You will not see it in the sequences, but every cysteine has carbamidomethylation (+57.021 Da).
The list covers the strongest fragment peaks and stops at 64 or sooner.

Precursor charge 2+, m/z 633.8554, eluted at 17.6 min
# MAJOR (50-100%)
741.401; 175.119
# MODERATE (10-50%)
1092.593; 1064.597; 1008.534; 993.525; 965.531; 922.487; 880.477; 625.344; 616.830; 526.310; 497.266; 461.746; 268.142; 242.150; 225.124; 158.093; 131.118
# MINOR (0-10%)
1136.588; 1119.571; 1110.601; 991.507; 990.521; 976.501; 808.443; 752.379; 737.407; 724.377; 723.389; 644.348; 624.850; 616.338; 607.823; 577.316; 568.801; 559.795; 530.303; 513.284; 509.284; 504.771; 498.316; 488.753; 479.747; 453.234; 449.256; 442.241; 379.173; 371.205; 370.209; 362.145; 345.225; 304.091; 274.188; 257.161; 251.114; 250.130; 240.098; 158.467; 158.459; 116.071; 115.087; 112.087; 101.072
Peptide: LQQRPNANAVR
Assignment confidence: 0.99
Also possible: n/a
Mass error: +0.8 ppm
Share of listed intensity explained: 80%
Backbone bonds with an ion: 10 of 10
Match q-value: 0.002
Species: Homo sapiens
Observed mass: 1265.696 Da
Specificity: one end was not made by the enzyme
Order not shown by the fragments: none
Peaks accounted for: 175.119 -> y1+ | 274.188 -> y2+ | 345.225 -> y3+ | 530.303 -> y5+ | 644.348 -> y6+ | 741.401 -> y7+ | 371.205 -> y7++ | 449.256 -> y8++ | 513.284 -> y9++ | 577.316 -> y10++ | 242.150 -> b2+ | 370.209 -> b3+ | 526.310 -> b4+ | 737.407 -> b6+ | 808.443 -> b7+ | 922.487 -> b8+ | 461.746 -> b8++ | 993.525 -> b9+ | 497.266 -> b9++ | 1092.593 -> b10+ | 158.093 -> y1-NH3+ | 257.161 -> y2-NH3+ | 442.241 -> y4-NH3+ | 724.377 -> y7-NH3+ | 880.477 -> y8-NH3+ | 1008.534 -> y9-NH3+ | 504.771 -> y9-NH3++ | 1136.588 -> y10-NH3+ | 568.801 -> y10-NH3++ | 225.124 -> b2-NH3+ | 509.284 -> b4-NH3+ | 453.234 -> b8-NH3++ | 976.501 -> b9-NH3+ | 488.753 -> b9-NH3++ | 498.316 -> a4+ | 965.531 -> a9+ | 1064.597 -> a10+ | 624.850 -> prec-H2O++ | 625.344 -> prec-NH3++ | 101.072 -> imm. Q | 112.087 -> imm. R-NH3

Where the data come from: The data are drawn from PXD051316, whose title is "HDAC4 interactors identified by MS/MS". Sample from Homo sapiens. Sample details: strain: SK-LMS-1; material: cell lysate; genotype: HDAC4-GFP expression; treatment: HDAC4-GFP pull-down (GFP-Trap beads); extract: immunoprecipitate, in-gel trypsin digest; method: nano LC-MS/MS, Top20 data-dependent acquisition. Digestion: trypsin. Fragmentation by HCD.